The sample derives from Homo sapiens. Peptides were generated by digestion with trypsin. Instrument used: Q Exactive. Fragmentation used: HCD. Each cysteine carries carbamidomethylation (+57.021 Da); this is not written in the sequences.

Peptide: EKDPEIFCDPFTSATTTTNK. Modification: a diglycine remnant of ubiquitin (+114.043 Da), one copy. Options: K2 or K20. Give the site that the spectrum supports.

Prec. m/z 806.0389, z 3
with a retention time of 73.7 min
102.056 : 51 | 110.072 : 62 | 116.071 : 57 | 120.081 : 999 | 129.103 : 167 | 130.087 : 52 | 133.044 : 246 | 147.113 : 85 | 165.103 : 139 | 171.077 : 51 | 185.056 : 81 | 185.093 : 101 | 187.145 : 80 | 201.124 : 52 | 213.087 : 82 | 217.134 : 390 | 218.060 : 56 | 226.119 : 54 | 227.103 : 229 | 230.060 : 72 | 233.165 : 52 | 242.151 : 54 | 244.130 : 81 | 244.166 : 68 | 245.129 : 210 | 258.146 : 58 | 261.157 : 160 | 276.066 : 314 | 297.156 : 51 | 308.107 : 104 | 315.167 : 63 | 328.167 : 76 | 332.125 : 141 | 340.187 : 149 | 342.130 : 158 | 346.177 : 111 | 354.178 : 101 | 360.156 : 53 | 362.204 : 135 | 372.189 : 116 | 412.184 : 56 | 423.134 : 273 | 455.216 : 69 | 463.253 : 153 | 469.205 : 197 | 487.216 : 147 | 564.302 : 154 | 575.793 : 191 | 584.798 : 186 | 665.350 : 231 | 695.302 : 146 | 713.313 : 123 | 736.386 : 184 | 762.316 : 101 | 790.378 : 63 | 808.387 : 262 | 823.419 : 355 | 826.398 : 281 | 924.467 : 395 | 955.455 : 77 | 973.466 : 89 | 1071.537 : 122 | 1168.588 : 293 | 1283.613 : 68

For y8 at 823.419, y9 at 924.467 and y11 at 1168.588, K2 gives a match and placement on K20 gives none. The peptide is EK[GG]DPEIFCDPFTSATTTTNK, with the modification on K2.

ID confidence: high
Fragment ions: 147.113 y1, 261.157 y2, 362.204 y3, 463.253 y4, 564.302 y5, 665.350 y6, 736.386 y7, 823.419 y8, 924.467 y9, 1071.537 y10, 1168.588 y11, 584.798 y11(2+), 1283.613 y12, 372.189 b2, 487.216 b3, 713.313 b5, 826.398 b6, 973.466 b7, 129.103 y1-18, 130.087 y1-17, 244.130 y2-17, 575.793 y11-18(2+), 354.178 b2-18, 469.205 b3-18, 695.302 b5-18, 808.387 b6-18, 955.455 b7-18, 102.056 a1, 185.093 internal DP-28, 213.087 internal DP, 217.134 internal PF-28, 227.103 internal PE, 245.129 internal PF, 276.066 internal CD, 308.107 internal FC, 328.167 internal PFT-18, 340.187 internal PEI, 342.130 internal DPE, 346.177 internal PFT, 360.156 internal DPF, 423.134 internal FCD, 455.216 internal DPEI, 762.316 internal PEIFCD, 120.081 imm F, 133.044 imm C(cam)